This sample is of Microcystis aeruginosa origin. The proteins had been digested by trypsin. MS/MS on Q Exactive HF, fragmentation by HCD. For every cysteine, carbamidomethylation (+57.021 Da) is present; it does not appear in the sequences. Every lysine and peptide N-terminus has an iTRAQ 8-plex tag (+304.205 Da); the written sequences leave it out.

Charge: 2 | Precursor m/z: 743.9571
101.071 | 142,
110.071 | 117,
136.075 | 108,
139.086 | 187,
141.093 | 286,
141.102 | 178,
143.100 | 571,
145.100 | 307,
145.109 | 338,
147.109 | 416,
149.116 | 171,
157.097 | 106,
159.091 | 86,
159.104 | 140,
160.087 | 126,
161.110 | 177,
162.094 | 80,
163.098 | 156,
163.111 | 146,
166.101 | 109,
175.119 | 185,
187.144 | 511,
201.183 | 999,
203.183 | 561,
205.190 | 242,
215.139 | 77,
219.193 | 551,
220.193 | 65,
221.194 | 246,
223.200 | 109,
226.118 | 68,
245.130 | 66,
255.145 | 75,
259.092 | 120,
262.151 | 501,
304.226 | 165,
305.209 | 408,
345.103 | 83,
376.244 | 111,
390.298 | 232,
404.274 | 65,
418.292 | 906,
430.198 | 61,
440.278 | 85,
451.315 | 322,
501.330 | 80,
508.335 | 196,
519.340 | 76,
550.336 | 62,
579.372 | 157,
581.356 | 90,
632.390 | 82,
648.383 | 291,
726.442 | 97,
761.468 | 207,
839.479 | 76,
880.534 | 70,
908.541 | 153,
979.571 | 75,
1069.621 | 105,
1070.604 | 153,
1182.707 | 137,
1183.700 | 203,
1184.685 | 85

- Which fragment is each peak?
  451.315 y1+ +K
508.335 y2+ +G
579.372 y3+ +A
726.442 y4+ +F
1069.621 y7+ +TEL
418.292 b1+ +L
519.340 b2+ +T
648.383 b3+ +E
761.468 b4+ +L
908.541 b5+ +F
979.571 b6+ +A
501.330 b2-H2O+
390.298 a1+
880.534 a5+
305.209 intact tag

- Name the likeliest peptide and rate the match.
  LTELFAGK
How sure: 0.99
Also possible: none close

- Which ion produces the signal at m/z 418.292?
  The annotation at m/z 418.292 is b1+, which stands for the first residue (L), charge 1+.